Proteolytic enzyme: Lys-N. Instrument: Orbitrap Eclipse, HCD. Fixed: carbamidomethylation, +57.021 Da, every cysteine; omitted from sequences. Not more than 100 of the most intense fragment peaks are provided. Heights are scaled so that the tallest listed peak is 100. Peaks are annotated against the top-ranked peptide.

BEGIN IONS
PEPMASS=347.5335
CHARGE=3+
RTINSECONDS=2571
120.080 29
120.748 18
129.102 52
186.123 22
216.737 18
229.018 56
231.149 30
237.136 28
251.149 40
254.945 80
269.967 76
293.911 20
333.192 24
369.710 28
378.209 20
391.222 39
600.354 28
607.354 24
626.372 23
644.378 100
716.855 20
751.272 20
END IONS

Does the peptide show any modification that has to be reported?
No, there is none to report.

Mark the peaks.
{"b6": 644.38, "b7²⁺": 391.22, "immonium F": 120.08, "b3": 333.19, "y6": 607.35, "b6-H2O": 626.37, "b2": 186.12}

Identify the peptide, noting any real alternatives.
KGFTPLHVAA [secure]

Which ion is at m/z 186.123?
The signal at m/z 186.123 corresponds to b2, namely the first 2 residues (KG), charge 1+.

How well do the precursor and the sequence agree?
The error is -2.7 ppm relative to the theoretical m/z of 347.5344.